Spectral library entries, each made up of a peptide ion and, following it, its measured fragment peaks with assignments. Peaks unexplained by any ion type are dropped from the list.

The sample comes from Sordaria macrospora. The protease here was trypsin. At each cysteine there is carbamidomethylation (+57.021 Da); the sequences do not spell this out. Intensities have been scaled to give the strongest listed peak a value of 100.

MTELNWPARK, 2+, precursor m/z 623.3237
86.096  6 Imm-L/I
102.055  6 Imm-E
104.053  32 Imm-M
129.102  2 y1-H2O
147.112  2 y1
159.091  8 Imm-W
203.103  3 TE-CO internal
205.100  30 a2
213.087  5 TE-H2O internal
215.084  35 b2-H2O
215.138  4 EL-CO internal
231.098  12 TE internal
233.095  20 b2
243.133  2 EL internal
303.213  3 y2
325.195  3 PAR internal
339.164  4 ELN-H2O internal
344.127  40 b3-H2O
344.181  8 TEL internal
357.176  5 ELN internal
362.137  33 b3
374.250  3 y3
442.760  3 y7^2+
447.228  3 a4
453.292  2 y4-H2O
454.276  6 y4-NH3
458.226  2 TELN internal
471.302  100 y4
475.218  4 b4
498.272  3 y8-H2O^2+
507.277  8 y8^2+
549.291  3 y9-NH3^2+
557.799  14 y9^2+
589.259  4 b5
614.324  3 prec-H2O^2+
614.814  3 prec-NH3^2+
657.379  51 y5
754.401  15 y6-NH3
758.321  3 b6-NH3
771.426  76 y6
884.511  45 y7
996.515  7 y8-NH3
1013.555  45 y8
1114.597  21 y9
Certainty: very high, 99%

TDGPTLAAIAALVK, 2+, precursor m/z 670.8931
127.086  5 GP-CO internal
129.102  4 y1-H2O
130.086  4 y1-NH3
147.113  11 y1
155.081  6 GP internal
171.112  5 PT-CO internal
181.097  6 PT-H2O internal
189.086  7 a2
199.107  6 PT internal
217.082  12 b2
238.118  9 GPT-H2O internal
246.181  9 y2
256.129  9 GPT internal
256.164  7 LAA internal
274.103  6 b3
327.202  10 AAIA internal
353.144  6 b4-H2O
355.234  3 AALV internal
359.264  7 y3
430.302  10 y4
454.194  5 b5-H2O
476.812  5 y10-H2O^2+
501.339  14 y5
534.346  8 y11^2+
567.273  8 b6-H2O
614.423  16 y6
756.496  100 y8
869.584  35 y9
970.632  17 y10
1067.678  5 y11
1124.698  11 y12
Certainty: very high, 99%